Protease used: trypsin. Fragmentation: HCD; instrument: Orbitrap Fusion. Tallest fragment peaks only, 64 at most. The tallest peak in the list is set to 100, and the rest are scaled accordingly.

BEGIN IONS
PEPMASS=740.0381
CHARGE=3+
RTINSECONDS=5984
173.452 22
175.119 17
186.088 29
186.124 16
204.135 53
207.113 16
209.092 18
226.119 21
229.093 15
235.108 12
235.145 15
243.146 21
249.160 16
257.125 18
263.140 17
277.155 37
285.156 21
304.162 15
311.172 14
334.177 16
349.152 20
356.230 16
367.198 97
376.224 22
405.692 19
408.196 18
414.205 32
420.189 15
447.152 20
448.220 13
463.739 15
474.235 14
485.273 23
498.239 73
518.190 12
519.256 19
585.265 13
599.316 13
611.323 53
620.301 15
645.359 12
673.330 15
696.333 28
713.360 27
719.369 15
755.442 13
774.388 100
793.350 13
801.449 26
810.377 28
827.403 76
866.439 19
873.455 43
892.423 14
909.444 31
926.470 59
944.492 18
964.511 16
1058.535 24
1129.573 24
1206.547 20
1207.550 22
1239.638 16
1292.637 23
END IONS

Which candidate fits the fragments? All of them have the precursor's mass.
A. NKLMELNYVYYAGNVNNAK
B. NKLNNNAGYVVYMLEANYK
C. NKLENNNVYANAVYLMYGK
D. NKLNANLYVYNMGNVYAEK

Candidate C: NKLENNNVYANAVYLMYGK. Count the b and y ions that match: 2 for A, 2 for B, 20 for C and 2 for D.

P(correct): 99%
Fragment matches: internal AN (186.088), y2-H2O (186.124), y2 (204.135), internal YA-CO (207.113), b2-NH3 (226.119), internal NN (229.093), internal YA (235.108), internal VY-CO (235.145), b2 (243.146), internal YL-CO (249.160), internal ANA (257.125), internal VY (263.140), internal YL (277.155), internal NAV (285.156), internal VYA (334.177), internal YAN (349.152), b3 (356.230), y3 (367.198), internal VYL (376.224), b7-NH3^2 (405.692), internal YLM (408.196), b7^2 (414.205), internal YANA (420.189), internal NVYA (448.220), b8^2 (463.739), b4 (485.273), y4 (498.239), b5 (599.316), y5 (611.323), b12^2 (673.330), b6-NH3 (696.333), b6 (713.360), y6 (774.388), b7-NH3 (810.377), b7 (827.403), y7 (873.455), b8-NH3 (909.444), b8 (926.470), y8 (944.492), y9 (1058.535), y10 (1129.573), y11 (1292.637)